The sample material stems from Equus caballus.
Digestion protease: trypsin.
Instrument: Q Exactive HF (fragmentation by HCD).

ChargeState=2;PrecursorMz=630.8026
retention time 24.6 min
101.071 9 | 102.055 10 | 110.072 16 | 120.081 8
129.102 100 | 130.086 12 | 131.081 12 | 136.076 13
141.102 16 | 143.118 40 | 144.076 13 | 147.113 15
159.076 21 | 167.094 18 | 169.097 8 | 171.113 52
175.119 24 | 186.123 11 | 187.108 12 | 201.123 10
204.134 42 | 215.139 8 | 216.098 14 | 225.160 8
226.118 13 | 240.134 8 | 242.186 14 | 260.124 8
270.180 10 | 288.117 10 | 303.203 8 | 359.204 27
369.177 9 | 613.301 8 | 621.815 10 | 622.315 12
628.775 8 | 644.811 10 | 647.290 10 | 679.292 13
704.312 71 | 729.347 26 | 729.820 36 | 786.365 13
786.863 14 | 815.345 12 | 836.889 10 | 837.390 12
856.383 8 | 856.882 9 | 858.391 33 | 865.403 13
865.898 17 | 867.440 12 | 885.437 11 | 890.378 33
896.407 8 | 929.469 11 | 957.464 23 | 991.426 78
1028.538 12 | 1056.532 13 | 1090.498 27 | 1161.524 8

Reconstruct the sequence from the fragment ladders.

From precursor m/z 630.8026 and charge 2+, the neutral mass comes to 1259.591 Da.

We read the y series from the C-terminus, starting from water plus a proton (19.018):
y1 175.119: +156.101 = R
y3 359.204: +184.085 = maybe P + S; order not shown
y5 647.290: +288.086 = maybe C(+57.02) + Q; order not shown
y6 704.312: +57.022 = G
y7 890.378: +186.066 = E(+57.02)
y8 991.426: +101.048 = T
y9 1090.498: +99.072 = V
y10 1161.524: +71.026 = A
Gap between the last y ion and the whole peptide (MH+): 99.07 = V

b ladder (N-terminus first), start = proton (1.007):
b2 171.113: +170.106 = maybe A + V, or G + L/I; order not shown
b3 270.180: +99.067 = V

These steps get as far as VAVTE(cam)G[288.086 Da][184.085 Da]R, leaving the gaps open.

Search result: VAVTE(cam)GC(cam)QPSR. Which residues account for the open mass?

288.086: C(cam)Q, 288.089 by calculation
184.085: PS, 184.085 by calculation
The peptide's calculated mass is 1259.593 Da.

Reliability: 0.90
What each peak is:
991.426  y8
704.312  y6
171.113  b2
143.118  a2
890.378  y7
1090.498  y9
359.204  y3
175.119  y1
242.186  a3
270.180  b3
647.290  y5
101.071  Q immonium
1161.524  y10